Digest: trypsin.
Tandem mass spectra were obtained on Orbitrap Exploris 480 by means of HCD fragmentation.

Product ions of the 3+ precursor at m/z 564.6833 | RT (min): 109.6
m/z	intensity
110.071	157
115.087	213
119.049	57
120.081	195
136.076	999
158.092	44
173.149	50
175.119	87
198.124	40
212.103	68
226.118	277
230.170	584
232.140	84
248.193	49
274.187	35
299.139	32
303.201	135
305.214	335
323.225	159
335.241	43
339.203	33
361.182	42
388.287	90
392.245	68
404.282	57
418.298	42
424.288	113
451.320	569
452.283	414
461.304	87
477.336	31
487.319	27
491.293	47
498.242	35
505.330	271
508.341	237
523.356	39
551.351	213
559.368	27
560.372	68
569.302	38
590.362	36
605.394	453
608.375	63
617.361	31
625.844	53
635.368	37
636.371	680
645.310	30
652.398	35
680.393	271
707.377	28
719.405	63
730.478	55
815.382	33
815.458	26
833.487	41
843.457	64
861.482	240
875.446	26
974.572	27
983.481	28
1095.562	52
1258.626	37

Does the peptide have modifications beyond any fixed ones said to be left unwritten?
Yes. On the peptide: a TMTpro tag on the N-terminus and a TMTpro tag on K10.

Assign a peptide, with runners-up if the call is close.
[TMTpro]-SLMPQIIPGK[TMTpro] (0.99)

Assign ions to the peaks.
m/z 303.201: y3++
m/z 305.214: tag ion
m/z 339.203: PQI internal
m/z 392.245: b1
m/z 451.320: y1
m/z 477.336: a2
m/z 487.319: b2-H2O
m/z 505.330: b2
m/z 508.341: y2
m/z 605.394: y3
m/z 608.375: a3
m/z 636.371: b3
m/z 833.487: a5
m/z 861.482: b5
m/z 974.572: b6

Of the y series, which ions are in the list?
y1, y2 and y3.

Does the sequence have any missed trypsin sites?
No.

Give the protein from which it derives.
Protein O-mannosyl-transferase TMTC3 (TMTC3, Q6ZXV5), residues 508 to 517.